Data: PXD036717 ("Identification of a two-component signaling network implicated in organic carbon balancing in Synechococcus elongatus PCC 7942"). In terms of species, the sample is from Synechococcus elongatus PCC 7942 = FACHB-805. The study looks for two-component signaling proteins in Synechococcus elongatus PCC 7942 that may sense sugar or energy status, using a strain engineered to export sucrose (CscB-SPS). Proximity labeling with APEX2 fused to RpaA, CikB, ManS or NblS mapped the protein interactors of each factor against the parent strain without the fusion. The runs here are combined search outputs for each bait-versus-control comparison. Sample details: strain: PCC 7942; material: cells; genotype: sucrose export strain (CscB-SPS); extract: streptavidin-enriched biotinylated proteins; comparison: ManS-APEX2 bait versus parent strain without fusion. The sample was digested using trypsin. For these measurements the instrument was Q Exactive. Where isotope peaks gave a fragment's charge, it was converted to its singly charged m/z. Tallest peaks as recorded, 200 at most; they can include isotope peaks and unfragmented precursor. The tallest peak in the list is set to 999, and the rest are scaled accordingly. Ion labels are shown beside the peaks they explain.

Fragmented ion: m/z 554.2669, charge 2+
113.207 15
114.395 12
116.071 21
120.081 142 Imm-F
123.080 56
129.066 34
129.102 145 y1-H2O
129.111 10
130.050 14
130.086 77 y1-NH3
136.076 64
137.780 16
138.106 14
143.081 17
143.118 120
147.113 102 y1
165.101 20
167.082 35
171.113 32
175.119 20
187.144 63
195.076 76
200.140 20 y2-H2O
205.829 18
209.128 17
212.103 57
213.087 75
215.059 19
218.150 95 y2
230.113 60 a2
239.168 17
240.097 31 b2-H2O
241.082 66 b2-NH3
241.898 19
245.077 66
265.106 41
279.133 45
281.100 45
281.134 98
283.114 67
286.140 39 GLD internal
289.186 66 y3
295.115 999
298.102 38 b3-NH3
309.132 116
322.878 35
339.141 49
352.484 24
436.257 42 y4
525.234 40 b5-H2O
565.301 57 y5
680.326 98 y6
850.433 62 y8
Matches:
#1 QEGLDEFAAK	0.90
Mods: none
Elemental formula: C48H74N12O18
Calculated mass: 1106.5244 Da
Share of listed intensity explained: 33%
Order taken from the database: Q1-E2, G3-L4